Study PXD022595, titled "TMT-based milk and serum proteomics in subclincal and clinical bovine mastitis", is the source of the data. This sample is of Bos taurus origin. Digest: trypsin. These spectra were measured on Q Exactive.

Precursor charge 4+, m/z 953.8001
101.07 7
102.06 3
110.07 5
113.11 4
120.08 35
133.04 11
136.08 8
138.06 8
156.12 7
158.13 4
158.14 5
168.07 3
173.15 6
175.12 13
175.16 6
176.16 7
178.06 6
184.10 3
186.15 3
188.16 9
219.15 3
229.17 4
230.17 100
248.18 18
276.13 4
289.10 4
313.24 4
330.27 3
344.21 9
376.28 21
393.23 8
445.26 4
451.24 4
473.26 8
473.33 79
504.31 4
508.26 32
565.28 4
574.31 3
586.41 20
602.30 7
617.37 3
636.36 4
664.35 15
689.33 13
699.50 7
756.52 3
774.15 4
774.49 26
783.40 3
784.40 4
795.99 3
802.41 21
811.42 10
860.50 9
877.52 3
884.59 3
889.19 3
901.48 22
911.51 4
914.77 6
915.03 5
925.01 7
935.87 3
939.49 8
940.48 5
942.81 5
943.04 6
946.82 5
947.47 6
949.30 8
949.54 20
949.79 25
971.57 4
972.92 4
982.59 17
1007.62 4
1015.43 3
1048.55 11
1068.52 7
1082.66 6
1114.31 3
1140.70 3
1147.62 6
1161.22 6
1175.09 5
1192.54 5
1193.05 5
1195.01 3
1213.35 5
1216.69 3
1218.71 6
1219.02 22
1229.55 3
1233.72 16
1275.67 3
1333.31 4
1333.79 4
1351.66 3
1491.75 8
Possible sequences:
- (tmt)-NEESLVFVQTDK(tmt)PIYK(tmt)PEQTVK(tmt)FR (near certain)
Theoretical neutral mass: 3811.1695 Da; Mass error: +0.5 ppm; Matched intensity: 49%; Bond coverage: 17 of 23; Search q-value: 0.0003; From protein: Alpha-2-macroglobulin (A2M, Q7SIH1); Residues: 124-147
Labelled peaks:
  101.07 immonium Q
  102.06 immonium E
  120.08 immonium F
  136.08 immonium Y
  175.12 y1
  230.17 cleaved tag
  344.21 b1
  445.26 a2
  473.26 b2
  504.31 y6 2+
  574.31 a3
  602.30 b3
  617.37 y8 2+
  689.33 b4
  774.49 y13 3+
  784.40 b5-H2O
  795.99 y9 2+
  802.41 b5
  860.50 b16 3+
  877.52 y10 2+
  889.19 y16 3+
  901.48 b6
  925.01 b12 2+
  935.87 b18 3+
  949.30 precursor-H2O 4+
  949.54 precursor-NH3 4+
  949.79 precursor-NH3 4+ isotope
  982.59 y12 2+
  1007.62 y6
  1048.55 b7
  1147.62 b8
  1161.22 y13 2+
  1213.35 b23 3+
  1216.69 y8-NH3
  1218.71 y14 2+
  1233.72 y8
  1275.67 b9
  1333.31 y16 2+
  1491.75 b11